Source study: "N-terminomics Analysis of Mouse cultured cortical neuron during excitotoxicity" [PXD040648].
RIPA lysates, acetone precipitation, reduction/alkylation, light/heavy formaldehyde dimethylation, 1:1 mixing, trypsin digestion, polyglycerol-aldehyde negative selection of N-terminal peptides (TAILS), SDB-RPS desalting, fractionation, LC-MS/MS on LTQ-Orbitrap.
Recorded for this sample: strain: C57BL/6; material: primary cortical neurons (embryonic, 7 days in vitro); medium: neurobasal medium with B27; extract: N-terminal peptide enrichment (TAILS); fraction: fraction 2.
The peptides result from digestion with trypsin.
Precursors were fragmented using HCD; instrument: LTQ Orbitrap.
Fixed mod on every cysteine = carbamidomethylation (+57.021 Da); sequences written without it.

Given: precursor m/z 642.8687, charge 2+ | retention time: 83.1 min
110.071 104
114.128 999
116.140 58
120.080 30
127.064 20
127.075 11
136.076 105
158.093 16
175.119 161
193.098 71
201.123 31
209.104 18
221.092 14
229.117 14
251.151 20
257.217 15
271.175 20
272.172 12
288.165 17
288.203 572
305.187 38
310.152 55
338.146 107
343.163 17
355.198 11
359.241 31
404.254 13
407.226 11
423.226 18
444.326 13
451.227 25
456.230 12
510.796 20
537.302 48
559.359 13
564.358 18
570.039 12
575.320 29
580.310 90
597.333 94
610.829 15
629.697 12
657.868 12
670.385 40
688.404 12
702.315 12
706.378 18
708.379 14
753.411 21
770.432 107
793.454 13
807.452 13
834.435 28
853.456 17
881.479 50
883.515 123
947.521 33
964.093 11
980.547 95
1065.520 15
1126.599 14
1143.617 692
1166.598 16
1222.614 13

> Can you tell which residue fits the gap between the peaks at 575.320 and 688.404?
For a gap of 113.084, the match is leucine or isoleucine (L/I), with residue mass 113.084.

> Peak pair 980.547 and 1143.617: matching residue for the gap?
A gap of 163.070 fits tyrosine (Y), residue mass 163.063.

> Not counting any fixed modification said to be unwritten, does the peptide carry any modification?
Yes, report dimethylation on the N-terminus.

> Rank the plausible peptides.
[Dimethyl]-IYVGNLPPDIR, 0.90

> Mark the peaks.
114.13 a1, 136.08 imm Y, 158.09 y1-NH3, 175.12 y1, 201.12 DI-CO internal, 229.12 DI internal, 271.18 y2-NH3, 288.20 y2, 305.19 b2, 404.25 b3, 423.23 LPPD internal, 575.32 b5, 580.31 y5-NH3, 597.33 y5, 688.40 b6, 881.48 y8, 980.55 y9, 1126.60 y10-NH3, 1143.62 y10